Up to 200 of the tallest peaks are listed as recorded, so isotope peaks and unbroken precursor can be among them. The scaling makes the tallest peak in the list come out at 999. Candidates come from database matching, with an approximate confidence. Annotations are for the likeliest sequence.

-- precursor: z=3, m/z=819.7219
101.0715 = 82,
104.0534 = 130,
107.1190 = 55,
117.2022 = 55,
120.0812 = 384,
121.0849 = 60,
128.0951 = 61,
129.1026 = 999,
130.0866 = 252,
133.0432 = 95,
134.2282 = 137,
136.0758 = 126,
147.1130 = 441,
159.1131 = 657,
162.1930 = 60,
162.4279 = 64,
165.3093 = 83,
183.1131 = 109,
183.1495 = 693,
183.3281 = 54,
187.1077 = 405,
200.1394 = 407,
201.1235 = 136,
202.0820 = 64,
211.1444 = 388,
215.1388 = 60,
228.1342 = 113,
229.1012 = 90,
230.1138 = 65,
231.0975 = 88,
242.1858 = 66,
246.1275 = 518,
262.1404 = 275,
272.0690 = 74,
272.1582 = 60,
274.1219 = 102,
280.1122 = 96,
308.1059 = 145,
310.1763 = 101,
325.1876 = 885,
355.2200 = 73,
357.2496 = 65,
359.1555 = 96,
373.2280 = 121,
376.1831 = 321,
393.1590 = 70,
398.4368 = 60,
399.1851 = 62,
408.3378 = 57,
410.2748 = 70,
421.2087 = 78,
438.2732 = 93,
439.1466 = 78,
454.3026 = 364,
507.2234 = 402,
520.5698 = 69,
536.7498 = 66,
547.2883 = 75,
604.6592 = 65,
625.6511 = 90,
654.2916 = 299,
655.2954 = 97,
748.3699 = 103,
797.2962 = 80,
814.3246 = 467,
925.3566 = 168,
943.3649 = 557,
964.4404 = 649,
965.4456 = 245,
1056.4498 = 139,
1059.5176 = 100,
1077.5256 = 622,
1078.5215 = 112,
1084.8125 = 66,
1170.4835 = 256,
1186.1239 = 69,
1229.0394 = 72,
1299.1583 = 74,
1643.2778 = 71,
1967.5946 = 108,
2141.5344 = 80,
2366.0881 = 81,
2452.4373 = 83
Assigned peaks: 129.1026 y1-H2O+; 325.1876 int. PLN; 964.4404 b9+; 1077.5256 b10+; 943.3649 y7+; 814.3246 y6+; 147.1130 y1+; 507.2234 y4+; 120.0812 Imm-F; 376.1831 y3+; 654.2916 y5+; 262.1404 y2+; 1170.4835 y9+; 130.0866 y1-NH3+; 965.4456 b9+ M+1; 925.3566 y7-H2O+; 1056.4498 y8+; 104.0534 Imm-M; 373.2280 b3+; 1078.5215 b10+ M+1; 748.3699 b7+; 1059.5176 b10-H2O+; 655.2954 y5+ M+1; 359.1555 y3-NH3+; 133.0432 Imm-C(cam); 438.2732 int. LPLN; 797.2962 y6-NH3+; 439.1466 int. C(cam)FM; 547.2883 b5+; 355.2200 b3-H2O+; 393.1590 int. FMN; 242.1858 b2+; 121.0849 Imm-F M+1
Shortlist: {"KLMSSNSTDLPLNIEC(cam)FMNDK": "almost certain, 99%"}
Elemental formula: C103H169N27O36S3
Monoisotopic mass: 2456.1386 Da
Precursor mass error: +2.2 ppm
Intensity explained: 56%
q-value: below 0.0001
Protein match: Heat shock protein 105 kDa (Hsph1, Q61699)
Observed mass: 2456.144 Da
Order taken from the database: K1-L2, N6-S7, T8-D9, P11-L12

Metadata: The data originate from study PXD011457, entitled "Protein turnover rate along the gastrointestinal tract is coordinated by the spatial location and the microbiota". Organism(s): Mus musculus. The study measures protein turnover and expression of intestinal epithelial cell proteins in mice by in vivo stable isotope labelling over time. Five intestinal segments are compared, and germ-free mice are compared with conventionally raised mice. Recorded for this sample: fraction: SAX fraction pH 3. enzyme=trypsin. Fragmentation was carried out by HCD.